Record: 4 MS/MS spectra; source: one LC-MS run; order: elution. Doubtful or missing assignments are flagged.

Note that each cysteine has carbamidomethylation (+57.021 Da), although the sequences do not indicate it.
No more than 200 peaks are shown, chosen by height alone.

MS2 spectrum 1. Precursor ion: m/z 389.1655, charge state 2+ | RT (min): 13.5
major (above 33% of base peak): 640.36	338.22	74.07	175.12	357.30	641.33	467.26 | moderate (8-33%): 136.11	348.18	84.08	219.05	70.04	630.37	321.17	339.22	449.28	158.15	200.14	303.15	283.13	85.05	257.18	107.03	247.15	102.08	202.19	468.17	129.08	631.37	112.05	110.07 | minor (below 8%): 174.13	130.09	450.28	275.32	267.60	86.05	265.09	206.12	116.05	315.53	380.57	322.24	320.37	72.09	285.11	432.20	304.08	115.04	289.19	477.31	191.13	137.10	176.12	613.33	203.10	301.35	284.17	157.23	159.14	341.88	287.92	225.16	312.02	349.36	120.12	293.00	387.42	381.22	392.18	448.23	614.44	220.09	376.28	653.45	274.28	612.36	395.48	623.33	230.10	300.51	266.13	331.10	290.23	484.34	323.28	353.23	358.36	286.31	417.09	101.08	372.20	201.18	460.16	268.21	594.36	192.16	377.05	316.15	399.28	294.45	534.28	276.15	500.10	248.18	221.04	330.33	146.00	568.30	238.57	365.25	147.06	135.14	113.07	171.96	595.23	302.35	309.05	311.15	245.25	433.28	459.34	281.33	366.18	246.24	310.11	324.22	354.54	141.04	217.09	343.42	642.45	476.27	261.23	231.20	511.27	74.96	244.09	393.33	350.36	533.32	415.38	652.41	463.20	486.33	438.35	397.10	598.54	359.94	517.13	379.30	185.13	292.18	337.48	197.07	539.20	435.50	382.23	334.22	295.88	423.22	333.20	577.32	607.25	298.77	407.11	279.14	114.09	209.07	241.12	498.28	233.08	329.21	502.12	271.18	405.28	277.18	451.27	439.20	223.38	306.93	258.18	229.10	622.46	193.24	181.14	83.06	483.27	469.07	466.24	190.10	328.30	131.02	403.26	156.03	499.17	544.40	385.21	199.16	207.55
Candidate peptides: no reliable match
Precursor neutral mass: 776.316 Da

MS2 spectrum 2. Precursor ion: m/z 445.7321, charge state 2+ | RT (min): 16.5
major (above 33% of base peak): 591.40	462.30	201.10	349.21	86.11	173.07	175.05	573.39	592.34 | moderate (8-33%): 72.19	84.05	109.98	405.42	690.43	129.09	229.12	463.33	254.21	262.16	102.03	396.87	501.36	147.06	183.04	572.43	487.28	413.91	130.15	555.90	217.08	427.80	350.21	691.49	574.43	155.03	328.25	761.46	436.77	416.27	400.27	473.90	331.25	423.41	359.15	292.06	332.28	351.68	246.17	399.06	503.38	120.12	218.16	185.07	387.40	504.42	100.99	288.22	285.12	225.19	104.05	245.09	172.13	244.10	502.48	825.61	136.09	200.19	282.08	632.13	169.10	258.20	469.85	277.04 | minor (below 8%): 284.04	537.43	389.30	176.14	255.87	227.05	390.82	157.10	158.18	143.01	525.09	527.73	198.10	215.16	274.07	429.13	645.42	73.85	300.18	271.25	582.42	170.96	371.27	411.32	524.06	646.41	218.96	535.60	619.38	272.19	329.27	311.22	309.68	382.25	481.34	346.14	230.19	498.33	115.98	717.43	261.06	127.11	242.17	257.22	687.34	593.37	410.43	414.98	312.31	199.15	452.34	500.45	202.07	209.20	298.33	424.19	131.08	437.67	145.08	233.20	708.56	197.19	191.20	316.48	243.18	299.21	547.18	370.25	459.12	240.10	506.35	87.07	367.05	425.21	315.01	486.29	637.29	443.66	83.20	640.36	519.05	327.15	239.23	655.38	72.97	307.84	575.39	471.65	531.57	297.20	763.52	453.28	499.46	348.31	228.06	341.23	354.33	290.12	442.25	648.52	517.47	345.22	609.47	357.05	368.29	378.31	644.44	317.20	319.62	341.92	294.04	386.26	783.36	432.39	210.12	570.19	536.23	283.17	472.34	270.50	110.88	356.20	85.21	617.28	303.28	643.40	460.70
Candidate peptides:
- EAVELSSR [99%]
Mods: none
Share of listed intensity explained: 32%
Cleavages seen: 7 of 7
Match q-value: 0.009
Precursor neutral mass: 889.450 Da
Fragment matches: y5 = 591.40, y4 = 462.30, b2 = 201.10, y3 = 349.21, immonium L/I = 86.11, a2 = 173.07, y1 = 175.05, y5 isotope = 592.34, immonium V = 72.19, y6 = 690.43, y4 isotope = 463.33, y2 = 262.16, a1 = 102.03, b2-H2O = 183.04, y6 isotope = 691.49, y7 = 761.46, precursor-H2O++ = 436.77, y3-H2O = 331.25, b3-H2O = 282.08, b3 = 300.18

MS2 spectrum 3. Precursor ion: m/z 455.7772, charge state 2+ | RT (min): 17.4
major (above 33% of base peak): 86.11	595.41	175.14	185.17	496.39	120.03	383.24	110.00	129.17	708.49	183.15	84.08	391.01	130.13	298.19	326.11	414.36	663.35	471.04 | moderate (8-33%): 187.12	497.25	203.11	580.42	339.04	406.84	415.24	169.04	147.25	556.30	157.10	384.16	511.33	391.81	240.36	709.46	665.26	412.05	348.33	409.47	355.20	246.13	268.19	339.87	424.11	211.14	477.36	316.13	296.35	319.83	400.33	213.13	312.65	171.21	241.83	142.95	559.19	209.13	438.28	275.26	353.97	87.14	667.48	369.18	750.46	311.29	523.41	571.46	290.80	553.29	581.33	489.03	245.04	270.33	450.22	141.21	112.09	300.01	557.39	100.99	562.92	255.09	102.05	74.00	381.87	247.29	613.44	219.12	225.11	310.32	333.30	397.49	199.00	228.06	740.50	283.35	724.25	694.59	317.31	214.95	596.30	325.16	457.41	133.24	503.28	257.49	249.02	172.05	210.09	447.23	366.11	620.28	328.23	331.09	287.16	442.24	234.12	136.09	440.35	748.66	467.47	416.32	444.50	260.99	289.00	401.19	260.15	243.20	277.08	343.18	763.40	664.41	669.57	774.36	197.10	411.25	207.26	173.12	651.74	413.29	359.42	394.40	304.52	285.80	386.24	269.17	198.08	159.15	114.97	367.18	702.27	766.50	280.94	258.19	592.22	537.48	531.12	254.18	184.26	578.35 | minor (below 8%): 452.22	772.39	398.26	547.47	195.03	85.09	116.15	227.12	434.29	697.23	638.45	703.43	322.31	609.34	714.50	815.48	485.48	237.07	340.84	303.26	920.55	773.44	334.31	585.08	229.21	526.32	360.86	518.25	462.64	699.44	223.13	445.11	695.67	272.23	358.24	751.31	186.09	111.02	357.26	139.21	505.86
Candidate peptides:
- TTLVIAHR [80%]
- something unlisted [20%]
Precursor neutral mass: 909.540 Da
Fragment matches: immonium L/I = 86.11, y5 = 595.41, y1 or a2 = 175.14, b2-H2O = 185.17, y4 = 496.39, y3 = 383.24, immonium H = 110.00, y6 = 708.49, b3-H2O or y5++ = 298.19, y4 isotope = 497.25, b2 = 203.11, y1-H2O = 157.10, y6 isotope = 709.46, b3 = 316.13, y5 isotope = 596.30

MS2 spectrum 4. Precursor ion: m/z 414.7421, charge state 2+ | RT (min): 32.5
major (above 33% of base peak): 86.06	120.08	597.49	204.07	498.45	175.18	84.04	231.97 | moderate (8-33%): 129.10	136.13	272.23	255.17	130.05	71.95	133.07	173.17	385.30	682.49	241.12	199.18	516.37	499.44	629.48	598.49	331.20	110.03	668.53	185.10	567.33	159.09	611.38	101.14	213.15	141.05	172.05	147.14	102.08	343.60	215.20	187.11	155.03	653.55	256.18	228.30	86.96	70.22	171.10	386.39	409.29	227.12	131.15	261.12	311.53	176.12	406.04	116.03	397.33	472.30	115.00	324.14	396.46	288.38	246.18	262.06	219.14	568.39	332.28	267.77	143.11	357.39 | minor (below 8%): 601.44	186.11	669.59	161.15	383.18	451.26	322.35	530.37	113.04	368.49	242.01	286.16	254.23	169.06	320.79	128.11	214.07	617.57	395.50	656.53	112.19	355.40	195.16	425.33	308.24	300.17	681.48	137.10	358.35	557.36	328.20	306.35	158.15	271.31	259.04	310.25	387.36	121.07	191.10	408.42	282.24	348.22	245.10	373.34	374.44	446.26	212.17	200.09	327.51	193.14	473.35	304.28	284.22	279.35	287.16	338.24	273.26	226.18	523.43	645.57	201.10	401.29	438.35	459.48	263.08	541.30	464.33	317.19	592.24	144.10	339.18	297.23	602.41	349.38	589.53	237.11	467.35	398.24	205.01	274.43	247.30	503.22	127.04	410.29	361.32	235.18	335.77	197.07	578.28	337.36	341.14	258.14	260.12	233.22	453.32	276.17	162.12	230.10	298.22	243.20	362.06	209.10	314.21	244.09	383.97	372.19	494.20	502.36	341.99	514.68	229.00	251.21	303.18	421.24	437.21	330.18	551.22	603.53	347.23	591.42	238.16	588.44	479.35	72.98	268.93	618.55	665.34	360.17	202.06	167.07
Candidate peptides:
- CAVLLPR [95%]
Mods: only the fixed ones
Share of listed intensity explained: 28%
Cleavages seen: 6 of 6
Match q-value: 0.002
Precursor neutral mass: 827.470 Da
Fragment matches: immonium L/I = 86.06, y5 = 597.49, a2 = 204.07, y4 = 498.45, y1 = 175.18, b2 = 231.97, y2 = 272.23, y2-NH3 = 255.17, a1 = 133.07, y3 = 385.30, y4 isotope = 499.44, y5 isotope = 598.49, b3 = 331.20, y6 = 668.53, immonium P = 70.22, precursor-H2O++ = 406.04, y6 isotope = 669.59, b5 = 557.36, a3 = 303.18

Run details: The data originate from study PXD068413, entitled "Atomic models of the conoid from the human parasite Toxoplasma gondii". Derived from Toxoplasma gondii. Proteolysis was carried out with trypsin. Which instrument? Orbitrap Eclipse. Fragment m/z values are accurate only to about 0.5.